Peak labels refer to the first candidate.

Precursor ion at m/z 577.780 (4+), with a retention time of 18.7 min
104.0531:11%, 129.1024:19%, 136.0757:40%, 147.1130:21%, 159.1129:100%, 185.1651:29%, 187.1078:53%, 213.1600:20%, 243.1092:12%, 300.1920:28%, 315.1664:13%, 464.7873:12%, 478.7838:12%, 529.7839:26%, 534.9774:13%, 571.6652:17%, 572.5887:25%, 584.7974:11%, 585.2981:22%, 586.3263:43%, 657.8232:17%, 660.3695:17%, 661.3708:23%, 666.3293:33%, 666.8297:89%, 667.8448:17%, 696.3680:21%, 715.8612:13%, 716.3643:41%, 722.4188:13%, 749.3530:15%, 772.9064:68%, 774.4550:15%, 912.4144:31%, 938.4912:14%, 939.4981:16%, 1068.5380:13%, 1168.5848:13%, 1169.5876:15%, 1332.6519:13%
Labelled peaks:
  586.3263 y10²⁺
  136.0757 imm. Y
  529.7839 y9²⁺
  147.1130 y1
  696.3680 y12²⁺
  129.1024 y1-H2O
  104.0531 imm. M
Assignment: AAMAVEDNDGYLSNPEREKAK
Chance of being right: 90%
Molecular formula: C96H154N28O36S
Calculated mass: 2307.0801 Da
Matched intensity: 18%
Cleavages seen: 4 of 20
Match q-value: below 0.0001
Protein match: Cellulase (Celly_0269, F0RH66)
Position in protein: 116-136
Species: Cellulophaga lytica

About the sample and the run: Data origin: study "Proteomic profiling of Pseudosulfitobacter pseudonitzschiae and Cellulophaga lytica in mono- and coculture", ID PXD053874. Species listed for the study: Cellulophaga lytica and Pseudosulfitobacter pseudonitzschiae. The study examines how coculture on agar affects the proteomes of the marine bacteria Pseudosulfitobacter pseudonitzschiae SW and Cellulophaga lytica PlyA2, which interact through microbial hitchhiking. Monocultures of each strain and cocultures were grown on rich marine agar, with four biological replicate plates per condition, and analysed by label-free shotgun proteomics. Recorded for this sample: material: cells from agar colonies; medium: RMAR agar (1.2% agar). Protein cleavage by trypsin. Spectra were recorded on Orbitrap Exploris 480 using HCD fragmentation.